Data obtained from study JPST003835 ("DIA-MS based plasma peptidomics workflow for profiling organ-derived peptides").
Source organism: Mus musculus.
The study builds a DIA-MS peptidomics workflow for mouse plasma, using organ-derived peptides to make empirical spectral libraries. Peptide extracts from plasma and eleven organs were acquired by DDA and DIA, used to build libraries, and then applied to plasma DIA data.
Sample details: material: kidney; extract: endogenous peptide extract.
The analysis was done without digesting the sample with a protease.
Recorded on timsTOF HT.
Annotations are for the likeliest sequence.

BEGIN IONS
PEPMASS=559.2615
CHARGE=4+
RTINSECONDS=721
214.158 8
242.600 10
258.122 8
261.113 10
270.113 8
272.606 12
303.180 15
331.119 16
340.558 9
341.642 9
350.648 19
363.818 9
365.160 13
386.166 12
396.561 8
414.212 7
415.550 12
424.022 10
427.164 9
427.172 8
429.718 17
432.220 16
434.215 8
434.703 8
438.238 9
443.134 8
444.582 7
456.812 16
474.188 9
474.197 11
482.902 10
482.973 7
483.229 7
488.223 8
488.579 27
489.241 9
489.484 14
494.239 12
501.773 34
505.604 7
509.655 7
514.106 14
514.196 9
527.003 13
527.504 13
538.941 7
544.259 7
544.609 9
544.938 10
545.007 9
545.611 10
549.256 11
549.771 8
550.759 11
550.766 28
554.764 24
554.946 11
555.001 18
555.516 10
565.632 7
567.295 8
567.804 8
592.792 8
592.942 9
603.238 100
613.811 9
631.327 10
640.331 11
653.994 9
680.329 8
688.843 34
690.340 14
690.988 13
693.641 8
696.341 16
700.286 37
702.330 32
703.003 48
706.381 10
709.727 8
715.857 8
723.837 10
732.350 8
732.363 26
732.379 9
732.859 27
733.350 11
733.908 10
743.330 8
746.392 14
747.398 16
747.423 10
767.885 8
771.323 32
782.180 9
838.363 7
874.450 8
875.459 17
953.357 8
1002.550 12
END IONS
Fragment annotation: y2 at 303.18 | b6-H2O 2+ at 341.64 | b6 2+ at 350.65 | b7 2+ at 386.17 | y3-H2O at 414.21 | y3 at 432.22 | internal DSRD at 474.20 | y11 3+ at 488.58 | y7 2+ at 501.77 | y17 4+ at 527.00 | y13 3+ at 544.61 | y13 3+ M+1 at 544.94 | p-H2O 4+ at 554.76 | p-NH3 4+ at 555.00 | y8 2+ at 567.30 | b5 at 603.24 | y9 2+ at 631.33 | y10-NH3 2+ at 680.33 | y10 2+ at 688.84 | b6 at 700.29 | y17 3+ at 702.33 | y11-NH3 2+ at 723.84 | y11 2+ at 732.36 | y11 2+ M+1 at 732.86 | a7 at 743.33 | y5 at 746.39 | y12 2+ at 767.89 | b7 at 771.32 | y6 at 874.45 | y7 at 1002.55
Hits:
1. [Acetyl]-SDSRDPASDQMKQWKEQR [0.99]
Modifications: acetylation on the N-terminus; Chemical formula: C91H144N30O34S; Cleavages seen: 12 of 17; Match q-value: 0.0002; Protein: Catalase (Cat, P24270); Location: 2-19; Species: Mus musculus